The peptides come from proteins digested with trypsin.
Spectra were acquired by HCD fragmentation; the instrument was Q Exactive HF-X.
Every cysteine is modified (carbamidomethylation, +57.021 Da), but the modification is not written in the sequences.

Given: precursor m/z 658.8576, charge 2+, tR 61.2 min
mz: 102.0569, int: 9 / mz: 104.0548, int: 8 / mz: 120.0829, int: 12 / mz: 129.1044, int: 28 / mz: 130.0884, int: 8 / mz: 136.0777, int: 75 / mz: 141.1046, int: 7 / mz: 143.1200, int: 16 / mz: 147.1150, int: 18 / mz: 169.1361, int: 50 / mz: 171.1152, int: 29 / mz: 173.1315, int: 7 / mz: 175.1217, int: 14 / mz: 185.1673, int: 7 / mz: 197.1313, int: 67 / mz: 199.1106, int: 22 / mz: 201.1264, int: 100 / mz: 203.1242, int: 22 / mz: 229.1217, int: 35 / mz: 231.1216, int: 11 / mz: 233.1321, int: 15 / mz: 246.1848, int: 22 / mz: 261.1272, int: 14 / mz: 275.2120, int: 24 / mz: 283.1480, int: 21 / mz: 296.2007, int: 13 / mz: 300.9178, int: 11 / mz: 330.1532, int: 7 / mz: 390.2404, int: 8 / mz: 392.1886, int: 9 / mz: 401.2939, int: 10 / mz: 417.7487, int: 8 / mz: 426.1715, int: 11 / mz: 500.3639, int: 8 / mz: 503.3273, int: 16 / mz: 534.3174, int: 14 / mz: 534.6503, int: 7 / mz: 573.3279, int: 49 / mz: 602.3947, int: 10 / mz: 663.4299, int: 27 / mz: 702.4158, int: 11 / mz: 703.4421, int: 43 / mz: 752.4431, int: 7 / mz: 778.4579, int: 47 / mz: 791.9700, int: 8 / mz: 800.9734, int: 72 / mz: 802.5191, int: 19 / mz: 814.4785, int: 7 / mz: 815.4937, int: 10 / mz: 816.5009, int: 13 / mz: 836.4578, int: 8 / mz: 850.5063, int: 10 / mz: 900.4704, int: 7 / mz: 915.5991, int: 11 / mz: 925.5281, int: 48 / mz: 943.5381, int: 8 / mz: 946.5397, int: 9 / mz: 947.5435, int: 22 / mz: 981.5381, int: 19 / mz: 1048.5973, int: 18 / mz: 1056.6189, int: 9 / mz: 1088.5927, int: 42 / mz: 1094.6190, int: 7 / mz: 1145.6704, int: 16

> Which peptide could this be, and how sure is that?
DIYFDYVILR (99%)

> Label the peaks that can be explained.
{"y1": 175.1217, "y3": 401.2939, "y4": 500.3639, "y5": 663.4299, "y6": 778.4579, "y7": 925.5281, "y8": 1088.5927, "b2": 229.1217, "b3": 392.1886, "a2": 201.1264, "int. YFD": 426.1715, "imm(F)": 120.0829, "imm(Y)": 136.0777}

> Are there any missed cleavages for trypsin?
It has none.

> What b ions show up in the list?
b2 and b3.

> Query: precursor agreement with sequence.
Calculated m/z 658.8479 implies an error of +14.7 ppm.

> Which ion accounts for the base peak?
The identity of the m/z 201.1264 peak is a2: the first 2 residues (DI), charge 1+, minus CO.